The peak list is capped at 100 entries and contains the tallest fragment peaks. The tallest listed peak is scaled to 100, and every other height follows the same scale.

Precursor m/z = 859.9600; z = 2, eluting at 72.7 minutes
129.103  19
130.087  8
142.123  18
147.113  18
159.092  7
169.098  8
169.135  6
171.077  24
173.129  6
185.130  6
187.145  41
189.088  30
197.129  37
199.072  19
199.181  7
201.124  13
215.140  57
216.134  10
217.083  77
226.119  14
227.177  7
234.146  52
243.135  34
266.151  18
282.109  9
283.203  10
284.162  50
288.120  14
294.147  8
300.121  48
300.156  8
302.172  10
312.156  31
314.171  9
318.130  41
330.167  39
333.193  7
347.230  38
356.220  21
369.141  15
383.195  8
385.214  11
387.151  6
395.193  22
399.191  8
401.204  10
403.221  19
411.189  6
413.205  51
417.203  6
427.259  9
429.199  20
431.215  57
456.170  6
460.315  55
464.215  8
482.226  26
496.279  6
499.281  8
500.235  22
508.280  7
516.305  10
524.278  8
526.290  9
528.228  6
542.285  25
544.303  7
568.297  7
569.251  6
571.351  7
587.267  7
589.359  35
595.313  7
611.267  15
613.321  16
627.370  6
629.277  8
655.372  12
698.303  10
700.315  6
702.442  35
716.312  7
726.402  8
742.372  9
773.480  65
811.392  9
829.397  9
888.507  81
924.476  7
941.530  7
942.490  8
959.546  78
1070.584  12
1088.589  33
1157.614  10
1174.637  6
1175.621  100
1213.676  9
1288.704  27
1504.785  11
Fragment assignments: y1 = 147.113 | y2 = 234.146 | y3 = 347.230 | y4 = 460.315 | y5 = 589.359 | y6 = 702.442 | y7 = 773.480 | y8 = 888.507 | y9 = 959.546 | y10 = 1088.589 | y11 = 1175.621 | y12 = 1288.704 | y14 = 1504.785 | b2 = 215.140 | b3 = 302.172 | b4 = 431.215 | b5 = 544.303 | y1-H2O = 129.103 | y1-NH3 = 130.087 | y2-H2O = 216.134 | y5-H2O = 571.351 | y9-H2O = 941.530 | y10-H2O = 1070.584 | y11-H2O = 1157.614 | b2-H2O = 197.129 | b3-H2O = 284.162 | b4-H2O = 413.205 | b5-H2O = 526.290 | b6-H2O = 613.321 | b7-H2O = 742.372 | a2 = 187.145 | a4 = 403.221 | a5 = 516.305 | TS-H2O internal = 171.077 | LS-CO internal = 173.129 | AL internal = 185.130 | TS internal = 189.088 | SE-H2O internal = 199.072 | LL-CO internal = 199.181 | LS internal = 201.124 | SE internal = 217.083 | LL internal = 227.177 | EL internal = 243.135 | SEA internal = 288.120 | TSE-H2O internal = 300.121 | N[+0.9840]AL internal = 300.156 | SEL-H2O internal = 312.156 | ALE internal = 314.171 | TSE internal = 318.130 | SEL internal = 330.167 | LEL internal = 356.220 | EAN[+0.9840]A internal = 387.151 | LSEA internal = 401.204 | SELS internal = 417.203 | ALEL internal = 427.259 | N[+0.9840]ALE internal = 429.199
Rank 1: ITSELSEAN[+0.9840]ALELLSK
ID confidence: 0.99
Calculated mass: 1717.8986 Da
Matched intensity: 78%
Bond coverage: 14 of 15
Source protein: Telomere-associated protein RIF1 (RIF1, Q5UIP0)
Species: Homo sapiens
Observed mass: 1717.905 Da
Residues whose order the peaks leave open: I1-T2

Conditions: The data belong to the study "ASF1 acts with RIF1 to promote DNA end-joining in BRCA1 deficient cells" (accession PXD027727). The biological material was derived from Homo sapiens. The sample: strain: HEK293T; material: cells; genotype: SFB tag knock-in at endogenous RIF1 N-terminus; treatment: bait: SFB-RIF1; extract: chromatin fraction, tandem affinity purification. Proteins were digested with trypsin. Instrument used: Q Exactive HF. Fragmentation used: HCD.